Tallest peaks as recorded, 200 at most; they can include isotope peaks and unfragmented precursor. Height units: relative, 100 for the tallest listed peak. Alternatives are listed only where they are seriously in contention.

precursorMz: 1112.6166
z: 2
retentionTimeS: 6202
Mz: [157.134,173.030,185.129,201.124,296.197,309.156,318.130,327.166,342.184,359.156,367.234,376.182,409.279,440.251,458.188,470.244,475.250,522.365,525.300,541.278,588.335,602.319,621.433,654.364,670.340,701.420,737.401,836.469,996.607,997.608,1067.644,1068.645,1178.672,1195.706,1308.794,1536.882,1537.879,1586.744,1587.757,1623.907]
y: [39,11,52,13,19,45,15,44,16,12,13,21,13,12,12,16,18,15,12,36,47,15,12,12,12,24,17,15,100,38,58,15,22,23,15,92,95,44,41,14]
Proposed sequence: AIVTDTSPMIQAPVVILVNDK
Estimated confidence: very high
Modifications: none
Calculated monoisotopic mass: 2223.2185 Da
Matched intensity: 76%
Cleavages seen: 11 of 20
Organism: Cajanus cajan
Neutral mass: 2223.219 Da
Peak identities: 157.134 a2, 185.129 b2, 201.124 int VT, 296.197 int PVV, 318.130 int TDT, 342.184 int PMI, 359.156 y3-NH3, 367.234 b4-H2O, 376.182 y3, 409.279 int PVVI, 470.244 int PMIQ, 475.250 y4, 522.365 int PVVIL, 541.278 int PMIQA, 588.335 y5, 621.433 int PVVILV, 670.340 b7-H2O, 701.420 y6, 996.607 y9, 997.608 y9 M+1, 1067.644 y10, 1068.645 y10 M+1, 1178.672 y11-NH3, 1195.706 y11, 1308.794 y12, 1536.882 y14, 1537.879 y14 M+1, 1623.907 y15

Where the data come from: Species sampled: Cajanus cajan. Recorded for this sample: material: leaf. Peptides were generated by digestion with trypsin. Source instrument: Q Exactive HF.